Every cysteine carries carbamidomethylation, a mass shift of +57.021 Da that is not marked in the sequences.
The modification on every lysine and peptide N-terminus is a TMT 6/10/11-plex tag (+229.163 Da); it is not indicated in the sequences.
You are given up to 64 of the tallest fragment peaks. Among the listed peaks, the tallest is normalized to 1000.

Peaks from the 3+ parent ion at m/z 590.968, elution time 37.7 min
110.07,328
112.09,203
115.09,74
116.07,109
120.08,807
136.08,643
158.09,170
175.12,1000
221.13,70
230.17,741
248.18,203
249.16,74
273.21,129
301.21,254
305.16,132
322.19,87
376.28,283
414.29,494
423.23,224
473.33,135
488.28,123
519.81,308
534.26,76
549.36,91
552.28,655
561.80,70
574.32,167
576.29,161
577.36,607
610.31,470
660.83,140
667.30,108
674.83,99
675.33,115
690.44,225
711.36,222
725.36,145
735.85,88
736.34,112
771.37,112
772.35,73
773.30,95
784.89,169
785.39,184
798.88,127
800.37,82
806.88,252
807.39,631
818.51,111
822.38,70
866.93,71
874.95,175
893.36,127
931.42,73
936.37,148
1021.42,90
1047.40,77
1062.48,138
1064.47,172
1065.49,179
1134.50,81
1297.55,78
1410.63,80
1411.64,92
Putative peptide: unidentified

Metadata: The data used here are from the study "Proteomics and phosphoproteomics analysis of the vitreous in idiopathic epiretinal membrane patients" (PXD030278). The sample under study is from Homo sapiens. Proteins were proteolysed with trypsin. Acquisition: HCD on Orbitrap Exploris 480.